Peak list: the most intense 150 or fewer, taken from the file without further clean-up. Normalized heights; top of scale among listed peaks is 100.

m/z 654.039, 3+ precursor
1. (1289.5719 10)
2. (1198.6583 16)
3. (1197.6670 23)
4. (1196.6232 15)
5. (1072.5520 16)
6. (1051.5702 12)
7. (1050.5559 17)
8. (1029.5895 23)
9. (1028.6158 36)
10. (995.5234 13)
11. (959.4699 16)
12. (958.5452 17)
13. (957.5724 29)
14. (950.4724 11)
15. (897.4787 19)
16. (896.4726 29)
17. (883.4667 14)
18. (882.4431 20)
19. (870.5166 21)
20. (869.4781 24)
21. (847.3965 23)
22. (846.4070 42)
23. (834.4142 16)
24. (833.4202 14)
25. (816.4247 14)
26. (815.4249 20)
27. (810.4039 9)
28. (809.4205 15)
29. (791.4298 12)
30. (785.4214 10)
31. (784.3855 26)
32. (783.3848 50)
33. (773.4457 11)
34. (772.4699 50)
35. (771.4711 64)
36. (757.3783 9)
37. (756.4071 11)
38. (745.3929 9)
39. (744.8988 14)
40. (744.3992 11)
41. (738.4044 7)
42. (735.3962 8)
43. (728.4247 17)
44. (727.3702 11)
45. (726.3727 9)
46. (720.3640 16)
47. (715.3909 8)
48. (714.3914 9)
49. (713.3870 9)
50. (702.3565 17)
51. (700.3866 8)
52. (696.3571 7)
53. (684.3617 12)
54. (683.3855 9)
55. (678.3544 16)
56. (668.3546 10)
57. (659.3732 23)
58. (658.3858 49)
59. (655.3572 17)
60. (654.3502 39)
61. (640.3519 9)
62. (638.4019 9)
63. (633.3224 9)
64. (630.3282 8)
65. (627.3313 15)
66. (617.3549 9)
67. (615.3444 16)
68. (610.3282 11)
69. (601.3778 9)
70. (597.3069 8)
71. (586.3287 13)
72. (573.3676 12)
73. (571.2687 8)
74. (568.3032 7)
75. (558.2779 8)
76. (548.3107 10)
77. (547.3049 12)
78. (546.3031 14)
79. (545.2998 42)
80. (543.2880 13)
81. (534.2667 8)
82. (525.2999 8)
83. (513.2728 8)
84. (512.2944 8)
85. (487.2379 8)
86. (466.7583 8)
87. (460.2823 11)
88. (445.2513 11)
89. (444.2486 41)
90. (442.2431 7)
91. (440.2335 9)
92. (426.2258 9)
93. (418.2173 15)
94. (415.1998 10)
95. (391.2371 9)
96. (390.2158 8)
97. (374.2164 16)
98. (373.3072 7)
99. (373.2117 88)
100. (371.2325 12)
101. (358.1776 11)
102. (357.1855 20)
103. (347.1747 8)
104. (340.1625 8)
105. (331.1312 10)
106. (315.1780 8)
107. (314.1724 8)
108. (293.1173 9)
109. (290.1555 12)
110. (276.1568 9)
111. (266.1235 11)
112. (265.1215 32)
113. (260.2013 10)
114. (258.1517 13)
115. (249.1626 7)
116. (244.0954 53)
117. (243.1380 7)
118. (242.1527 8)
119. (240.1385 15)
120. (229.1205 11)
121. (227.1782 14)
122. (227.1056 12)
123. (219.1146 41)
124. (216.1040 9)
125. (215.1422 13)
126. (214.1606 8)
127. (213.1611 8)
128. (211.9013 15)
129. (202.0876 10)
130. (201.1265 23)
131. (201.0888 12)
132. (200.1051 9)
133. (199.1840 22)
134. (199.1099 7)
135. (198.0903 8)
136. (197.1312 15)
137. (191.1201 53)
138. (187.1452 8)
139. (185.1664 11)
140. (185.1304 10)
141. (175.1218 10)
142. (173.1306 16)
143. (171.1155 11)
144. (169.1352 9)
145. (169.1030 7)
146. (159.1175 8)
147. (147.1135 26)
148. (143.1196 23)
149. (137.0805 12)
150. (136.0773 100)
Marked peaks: 147.1135 y_1+, 276.1568 y_2+, 373.2117 y_3+, 444.2486 y_4+, 545.2998 y_5+, 658.3858 y_6+, 771.4711 y_7+, 870.5166 y_8+, 957.5724 y_9+, 1028.6158 y_10+, 728.4247 y_15++, 219.1146 b_2+, 290.1555 b_3+, 347.1747 b_4+, 418.2173 b_5+, 833.4202 b_10+, 258.1517 y_2-H2O+, 487.2379 b_6-H2O+, 558.2779 b_7-H2O+, 815.4249 b_10-H2O+, 1072.5520 b_13-H2O+, 191.1201 a_2+, 390.2158 a_5+, 200.1051 int(AGA), 374.2164 y_3+ iso1, 445.2513 y_4+ iso1, 546.3031 y_5+ iso1, 772.4699 y_7+ iso1, 816.4247 b_10-H2O+ iso1
Best hit: AFAGASAGSLVASVLLTAPEK (confident, 99%)
Modifications: none | Theoretical neutral mass: 1959.0677 Da | Bonds covered: 16 of 20 | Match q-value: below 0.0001 | Protein match: Patatin-like phospholipase domain-containing protein 4 (PNPLA4, P41247) | Location: 38-58 | Neutral mass: 1959.095 Da | Residues the ladder does not order: A1-F2, A7-L10
Further peaks fit a co-eluting peptide: KLEGDSTDLSDQIAELQAQIAELK [z=4] - 260.2013 y_2+, 371.2325 b_3+, 460.2823 y_4+, 573.3676 y_5+, 959.4699 b_9+

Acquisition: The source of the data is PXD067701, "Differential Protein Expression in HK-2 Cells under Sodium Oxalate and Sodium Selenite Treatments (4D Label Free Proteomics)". Derived from Homo sapiens. Experimental condition: strain: HK-2; material: cells. Digested with trypsin. MS/MS on Q Exactive, fragmentation by HCD.